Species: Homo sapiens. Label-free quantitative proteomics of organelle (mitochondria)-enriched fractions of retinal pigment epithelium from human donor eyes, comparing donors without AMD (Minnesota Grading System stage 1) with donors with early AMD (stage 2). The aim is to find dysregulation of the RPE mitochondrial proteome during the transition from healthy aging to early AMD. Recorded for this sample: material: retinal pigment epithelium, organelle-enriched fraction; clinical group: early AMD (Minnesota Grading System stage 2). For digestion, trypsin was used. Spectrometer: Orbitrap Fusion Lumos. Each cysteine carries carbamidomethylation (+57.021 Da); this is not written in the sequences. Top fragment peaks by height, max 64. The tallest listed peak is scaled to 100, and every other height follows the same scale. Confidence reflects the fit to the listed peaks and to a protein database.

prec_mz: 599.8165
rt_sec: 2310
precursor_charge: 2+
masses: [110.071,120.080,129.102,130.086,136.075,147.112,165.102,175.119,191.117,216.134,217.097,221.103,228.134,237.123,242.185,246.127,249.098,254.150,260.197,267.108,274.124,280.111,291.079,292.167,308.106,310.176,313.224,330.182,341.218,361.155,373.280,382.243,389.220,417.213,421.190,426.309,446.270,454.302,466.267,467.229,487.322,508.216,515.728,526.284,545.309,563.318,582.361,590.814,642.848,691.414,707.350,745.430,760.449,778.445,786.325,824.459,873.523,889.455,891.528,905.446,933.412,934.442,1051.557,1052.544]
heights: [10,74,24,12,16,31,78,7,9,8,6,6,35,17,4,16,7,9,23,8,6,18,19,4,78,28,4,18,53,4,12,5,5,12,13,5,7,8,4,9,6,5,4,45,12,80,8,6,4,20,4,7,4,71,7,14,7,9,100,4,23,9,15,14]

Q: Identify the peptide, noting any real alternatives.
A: {"FCLSKPGVYK": "99%"}

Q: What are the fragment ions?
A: 147.112 is y1; 310.176 is y2; 466.267 is y4; 563.318 is y5; 691.414 is y6; 778.445 is y7; 891.528 is y8; 446.270 is y8^2; 1051.557 is y9; 526.284 is y9^2; 308.106 is b2; 421.190 is b3; 508.216 is b4; 889.455 is b8; 129.102 is y1-H2O; 130.086 is y1-NH3; 292.167 is y2-H2O; 873.523 is y8-H2O; 280.111 is a2; 590.814 is p-H2O^2; 216.134 is internal-SK; 246.127 is internal-CL-CO; 254.150 is internal-PGV; 274.124 is internal-CL; 361.155 is internal-CLS; 382.243 is internal-KPGV; 417.213 is internal-PGVY; 120.080 is imm. F; 136.075 is imm. Y

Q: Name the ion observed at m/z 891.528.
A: Ion y8 is the peak at m/z 891.528: the last 8 residues (LSKPGVYK), charge 1+.

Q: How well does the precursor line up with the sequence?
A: Compared with the calculated m/z (599.8181), the error amounts to -2.6 ppm.

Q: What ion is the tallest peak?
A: The ion y8 accounts for m/z 891.528: the last 8 residues (LSKPGVYK), charge 1+.